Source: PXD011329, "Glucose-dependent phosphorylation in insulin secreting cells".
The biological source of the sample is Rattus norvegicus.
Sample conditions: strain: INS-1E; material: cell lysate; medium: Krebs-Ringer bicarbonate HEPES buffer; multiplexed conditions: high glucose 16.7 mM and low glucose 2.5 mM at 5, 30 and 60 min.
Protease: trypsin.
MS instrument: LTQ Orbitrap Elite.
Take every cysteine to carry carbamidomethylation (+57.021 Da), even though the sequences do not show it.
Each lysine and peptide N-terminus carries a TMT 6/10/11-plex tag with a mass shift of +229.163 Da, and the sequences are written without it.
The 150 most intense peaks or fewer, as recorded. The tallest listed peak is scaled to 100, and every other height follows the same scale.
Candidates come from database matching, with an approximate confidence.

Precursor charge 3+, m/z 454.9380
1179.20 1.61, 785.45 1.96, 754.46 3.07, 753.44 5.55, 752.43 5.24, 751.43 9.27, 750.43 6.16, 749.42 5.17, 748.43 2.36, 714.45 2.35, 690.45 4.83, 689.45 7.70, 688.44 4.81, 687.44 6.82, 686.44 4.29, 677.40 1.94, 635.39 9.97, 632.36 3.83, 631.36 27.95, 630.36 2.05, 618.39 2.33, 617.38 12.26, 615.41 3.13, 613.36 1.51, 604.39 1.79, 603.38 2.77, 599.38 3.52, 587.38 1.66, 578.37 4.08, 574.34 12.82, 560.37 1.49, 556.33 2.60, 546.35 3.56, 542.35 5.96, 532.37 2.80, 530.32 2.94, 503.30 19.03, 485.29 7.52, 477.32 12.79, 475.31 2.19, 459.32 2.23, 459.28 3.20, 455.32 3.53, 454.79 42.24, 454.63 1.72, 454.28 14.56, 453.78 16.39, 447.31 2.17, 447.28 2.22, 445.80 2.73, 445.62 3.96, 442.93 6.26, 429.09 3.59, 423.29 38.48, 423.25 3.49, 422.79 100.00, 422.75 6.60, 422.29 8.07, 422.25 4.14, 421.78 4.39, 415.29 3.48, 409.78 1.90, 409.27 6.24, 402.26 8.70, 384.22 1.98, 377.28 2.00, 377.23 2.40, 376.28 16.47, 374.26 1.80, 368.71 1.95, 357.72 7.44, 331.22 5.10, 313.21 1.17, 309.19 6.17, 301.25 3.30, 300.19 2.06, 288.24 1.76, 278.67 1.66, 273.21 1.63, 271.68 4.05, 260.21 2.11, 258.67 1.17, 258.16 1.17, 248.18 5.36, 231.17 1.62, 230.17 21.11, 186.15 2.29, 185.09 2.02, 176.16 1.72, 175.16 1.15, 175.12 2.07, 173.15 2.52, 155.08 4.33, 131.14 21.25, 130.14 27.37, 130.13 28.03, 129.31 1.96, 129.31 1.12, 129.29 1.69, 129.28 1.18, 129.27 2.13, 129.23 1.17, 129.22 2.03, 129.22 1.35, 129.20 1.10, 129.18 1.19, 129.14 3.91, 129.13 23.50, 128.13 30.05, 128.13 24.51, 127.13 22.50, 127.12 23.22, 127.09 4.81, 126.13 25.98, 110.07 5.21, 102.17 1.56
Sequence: TATAGPGTTK
How sure: 0.99
Also possible: none in contention
Theoretical neutral mass: 1361.7920 Da
Precursor mass error: +0.1 ppm
Share of listed intensity explained: 49%
Bonds covered: 9 of 9
Species: Rattus norvegicus
Precursor neutral mass: 1361.792 Da
Explained peaks:
ion	m/z
y1 +K	376.28
y2 +T	477.32
y3 +T	578.37
y4 +G	635.39
b1 +T	331.22
b2 +A	402.26
b3 +T	503.30
b4 +A	574.34
b5 +G	631.36
y2-H2O	459.32
y3-H2O	560.37
y4-H2O	617.38
y4-H2O(2+)	309.19
y5-H2O(2+)	357.72
y7-NH3(2+)	422.25
b3-H2O	485.29
b4-H2O	556.33
b5-H2O	613.36
a2	374.26
a3	475.31
intact tag	230.17
reporter	126.13
reporter	127.12
reporter	127.13
reporter	128.13
reporter	128.13
reporter	129.13
reporter	129.14
reporter	130.13
reporter	130.14
reporter	131.14
intact tag iso1	231.17
y1 iso1	377.28
y4-H2O iso1	618.39
b5 iso1	632.36